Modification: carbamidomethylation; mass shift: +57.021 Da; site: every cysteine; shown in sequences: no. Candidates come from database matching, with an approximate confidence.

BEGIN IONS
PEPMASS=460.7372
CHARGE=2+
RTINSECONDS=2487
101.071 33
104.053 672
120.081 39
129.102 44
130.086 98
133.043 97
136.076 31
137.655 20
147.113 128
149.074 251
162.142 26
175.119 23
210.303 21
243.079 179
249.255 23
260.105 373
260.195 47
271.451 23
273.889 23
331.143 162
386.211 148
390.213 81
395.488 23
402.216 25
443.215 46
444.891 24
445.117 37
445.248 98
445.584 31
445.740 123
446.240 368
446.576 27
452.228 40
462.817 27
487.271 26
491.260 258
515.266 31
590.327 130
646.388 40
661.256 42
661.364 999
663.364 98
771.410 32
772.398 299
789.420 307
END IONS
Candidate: MQAVTGWK (prob. 0.99)
Modifications: none; Formula: C41H65N11O11S; Mass error: +1.4 ppm; Backbone bonds with an ion: 6 of 7; Protein match: Angiotensinogen (AGT, P01019); Location: 246-253; Neutral mass: 919.460 Da; Specificity: one end was not made by the enzyme; Order not fixed by the main ion series: G6-W7
Fragment assignments: 101.071 Imm-Q | 104.053 Imm-M | 129.102 y1-H2O | 130.086 y1-NH3 | 147.113 y1 | 243.079 b2-NH3 | 260.105 b2 | 331.143 b3 | 386.211 y7-H2O²⁺ | 390.213 y3 | 491.260 y4 | 590.327 y5 | 661.364 y6 | 771.410 y7-H2O | 772.398 y7-NH3 | 789.420 y7

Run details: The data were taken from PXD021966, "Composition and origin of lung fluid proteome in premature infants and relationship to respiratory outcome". Taxonomy: Homo sapiens. Recorded for this sample: material: tracheal aspirate; clinical group: intubated premature infant with lung injury. Cleavage enzyme: trypsin. The measurements used Q Exactive as the mass spectrometer and HCD for fragmentation.